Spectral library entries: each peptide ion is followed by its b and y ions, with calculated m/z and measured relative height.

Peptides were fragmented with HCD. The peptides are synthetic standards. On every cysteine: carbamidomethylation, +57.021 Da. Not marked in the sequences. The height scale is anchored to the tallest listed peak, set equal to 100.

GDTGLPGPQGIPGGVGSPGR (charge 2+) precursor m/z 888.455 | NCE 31
173.06|1 b2
175.12|3 y1
232.14|1 y2
274.10|2 b3
329.19|8 y3
331.12|7 b4
444.21|7 b5
473.25|5 y5
572.32|1 y6
589.82|10 y13++
598.28|1 b7
618.33|3 y14++
629.34|1 y7
666.85|53 y15++
686.36|2 y8
723.40|2 y16++
783.41|100 y9
880.42|2 b10
896.49|4 y10
953.52|15 y11
993.50|3 b11
1081.57|2 y12
1178.63|11 y13
1235.65|10 y14
1332.70|50 y15

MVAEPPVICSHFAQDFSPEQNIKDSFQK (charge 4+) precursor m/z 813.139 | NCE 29
147.11|10 y1
231.12|82 b2
275.17|5 y2
302.15|53 b3
422.24|2 y3
431.20|23 b4
509.27|13 y4
528.25|1 b5
554.29|4 y9++
618.81|1 y10++
624.30|9 y5
625.30|3 b6
667.34|33 y11++
710.86|13 y12++
752.39|11 y6
784.39|10 y13++
841.90|4 y14++
842.73|2 y21+++
865.48|3 y7
876.09|3 b23+++
908.10|13 y23+++
940.45|100 y24+++
941.45|96 y16++
979.52|5 y8
983.47|3 y25+++
1014.99|4 y17++
1107.58|4 y9
1127.03|2 y19++
1207.05|5 y20++
1236.62|3 y10
1263.59|2 y21++
1313.63|3 b23++
1333.67|18 y11
1361.65|6 y23++
1410.18|5 y24++
1420.71|6 y12
1567.78|2 y13

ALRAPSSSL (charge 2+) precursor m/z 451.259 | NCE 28
132.10|62 y1
185.13|4 b2
219.13|66 y2
255.16|5 b5++
298.68|7 b6++
306.17|5 y3
341.23|12 b3
342.20|6 b7++
359.20|1 y7++
385.71|14 b8++
412.27|15 b4
490.25|6 y5
509.32|4 b5
561.29|3 y6
596.35|46 b6
683.38|89 b7
717.39|19 y7
770.42|100 b8
830.47|2 y8

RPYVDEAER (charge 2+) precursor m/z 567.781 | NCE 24
175.12|60 y1
254.16|19 b2
375.20|35 y3
489.73|8 y8++
504.24|100 y4
516.29|5 b4
619.27|3 y5
631.32|95 b5
718.34|3 y6
760.36|29 b6
831.40|10 b7
881.40|18 y7
960.44|50 b8
978.45|55 y8

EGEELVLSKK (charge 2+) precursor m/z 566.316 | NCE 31
147.11|20 y1
187.07|14 b2
275.21|17 y2
287.70|1 y5++
316.11|16 b3
362.24|60 y3
408.76|7 y7++
445.16|9 b4
473.28|8 y8++
475.32|95 y4
501.80|31 y9++
558.24|8 b5
574.39|100 y5
657.31|6 b6
687.48|62 y6
770.39|2 b7
816.52|40 y7
857.43|1 b8
945.56|11 y8
985.52|3 b9
1002.58|10 y9

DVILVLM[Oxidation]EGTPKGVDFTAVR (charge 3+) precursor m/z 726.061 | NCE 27
175.12|5 y1
215.10|81 b2
328.19|100 b3
441.27|42 b4
540.34|21 b5
545.31|23 y10++
593.34|14 y5
595.83|21 y11++
624.34|5 y12++
688.86|12 y13++
762.38|39 y14++
818.92|87 y15++
864.46|13 y8
868.46|80 y16++
916.48|11 b17++
925.00|61 y17++
981.54|20 y18++
1089.61|12 y10

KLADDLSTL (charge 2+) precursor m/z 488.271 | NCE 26
132.10|87 y1
233.15|88 y2
242.19|4 b2
313.22|5 b3
320.18|9 y3
328.68|3 b6++
372.20|3 b7++
428.25|8 b4
543.28|29 b5
656.36|63 b6
734.36|1 y7
743.39|81 b7
844.44|100 b8

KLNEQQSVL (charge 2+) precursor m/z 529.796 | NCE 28
132.10|67 y1
231.17|29 y2
242.19|6 b2
243.14|1 b4++
307.17|8 b5++
318.20|4 y3
356.23|8 b3
371.20|20 b6++
414.71|55 b7++
446.26|3 y4
464.25|2 b8++
485.27|12 b4
574.32|2 y5
613.33|25 b5
741.39|40 b6
828.42|100 b7
927.49|65 b8

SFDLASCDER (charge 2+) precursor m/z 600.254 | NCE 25
175.12|4 y1
235.11|37 b2
304.16|12 y2
350.13|90 b3
369.15|1 y6++
419.19|5 y3
425.69|2 y7++
463.22|15 b4
483.20|3 y8++
534.26|14 b5
556.74|3 y9++
579.22|15 y4
621.29|2 b6
666.25|88 y5
737.29|100 y6
781.32|1 b7
850.37|33 y7
896.35|1 b8
965.40|79 y8
1112.47|1 y9

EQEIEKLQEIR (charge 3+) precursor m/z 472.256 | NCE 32
175.12|33 y1
258.11|11 b2
273.16|1 y4++
288.20|54 y2
329.70|3 y5++
387.15|2 b3
393.75|59 y6++
417.25|47 y3
458.27|51 y7++
514.81|40 y8++
545.30|90 y4
579.33|46 y9++
658.39|100 y5
786.48|32 y6
870.46|2 b7
915.53|27 y7
1028.61|1 y8

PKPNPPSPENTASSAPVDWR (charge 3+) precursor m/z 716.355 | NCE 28
175.12|4 y1
226.15|22 b2
336.68|24 y5++
359.70|1 b7++
361.20|59 y2
372.20|5 y6++
437.25|7 b4
459.23|1 y8++
472.75|6 b9++
476.23|4 y3
494.75|1 y9++
529.77|11 b10++
534.30|3 b5
575.29|4 y4
580.29|23 b11++
615.81|24 b12++
659.33|14 b13++
672.35|100 y5
702.84|9 b14++
715.34|7 y13++
718.39|12 b7
738.36|15 b15++
743.38|22 y6
807.38|1 y15++
830.42|36 y7
855.91|16 y16++
893.93|13 b18++
917.45|81 y8
944.48|11 b9
961.46|8 y18++
988.48|29 y9
1058.53|5 b10
1089.53|5 y10
1159.57|4 b11
1203.58|3 y11
1230.61|4 b12
1475.71|3 b15

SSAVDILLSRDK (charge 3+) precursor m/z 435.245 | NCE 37
147.11|7 y1
175.07|23 b2
246.11|7 b3
253.14|1 y4++
262.14|5 y2
309.68|3 y5++
345.18|3 b4
366.22|7 y6++
418.24|6 y3
422.77|2 y7++
460.20|4 b5
480.28|6 y8++
505.27|50 y4
529.81|2 y9++
565.33|1 y10++
618.36|100 y5
731.44|86 y6
844.53|26 y7
959.55|44 y8
1058.62|3 y9